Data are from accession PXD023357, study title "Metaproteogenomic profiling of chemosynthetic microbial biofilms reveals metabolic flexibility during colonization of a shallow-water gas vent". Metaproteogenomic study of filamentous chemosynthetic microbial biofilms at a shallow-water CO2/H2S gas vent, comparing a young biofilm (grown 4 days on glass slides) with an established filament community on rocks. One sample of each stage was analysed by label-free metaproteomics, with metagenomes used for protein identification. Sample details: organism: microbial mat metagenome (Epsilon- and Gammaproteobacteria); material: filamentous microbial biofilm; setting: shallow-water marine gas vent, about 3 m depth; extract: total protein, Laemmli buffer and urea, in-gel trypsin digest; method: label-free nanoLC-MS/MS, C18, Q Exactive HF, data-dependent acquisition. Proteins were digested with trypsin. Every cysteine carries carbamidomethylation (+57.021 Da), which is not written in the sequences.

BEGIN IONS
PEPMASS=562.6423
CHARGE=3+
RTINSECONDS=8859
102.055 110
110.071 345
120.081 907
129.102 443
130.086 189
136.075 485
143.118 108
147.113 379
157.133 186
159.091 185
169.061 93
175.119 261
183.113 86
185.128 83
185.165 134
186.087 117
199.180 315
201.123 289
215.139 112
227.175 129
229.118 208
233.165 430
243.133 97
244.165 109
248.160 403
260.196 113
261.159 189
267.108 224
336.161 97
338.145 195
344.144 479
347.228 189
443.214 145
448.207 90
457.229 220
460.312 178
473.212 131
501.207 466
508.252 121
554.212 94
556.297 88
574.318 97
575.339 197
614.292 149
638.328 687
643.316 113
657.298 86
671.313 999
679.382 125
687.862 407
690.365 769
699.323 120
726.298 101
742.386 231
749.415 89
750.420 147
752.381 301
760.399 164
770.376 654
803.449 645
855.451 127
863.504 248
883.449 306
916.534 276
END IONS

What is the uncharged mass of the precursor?
1684.905 Da, which is the difference m/z − 1.00728 multiplied by 3.

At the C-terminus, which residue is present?
Residue: lysine (K).

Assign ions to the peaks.
671.31 (b6) | 690.37 (y6) | 770.38 (b7) | 803.45 (y7) | 136.08 (immonium Y) | 344.14 (int. IDD) | 501.21 (b4) | 129.10 (y1-H2O) | 248.16 (y2) | 147.11 (y1) | 110.07 (immonium H) | 199.18 (int. LI-CO) | 201.12 (int. VT) | 916.53 (y8) | 742.39 (a7) | 267.11 (b2) | 457.23 (int. LIDD) | 229.12 (int. ID) | 575.34 (y5) | 338.15 (b3) | 130.09 (y1-NH3) | 347.23 (y3) | 460.31 (y4) | 614.29 (b5) | 443.21 (int. DDLV) | 473.21 (a4) | 227.18 (int. LI) | 643.32 (a6) | 102.06 (immonium E) | 336.16 (b6++) | 556.30 (b10++) | 183.11 (int. VT-H2O)

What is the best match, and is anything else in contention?
HEAYIGVLIDDLVTK
How sure: firm, 99%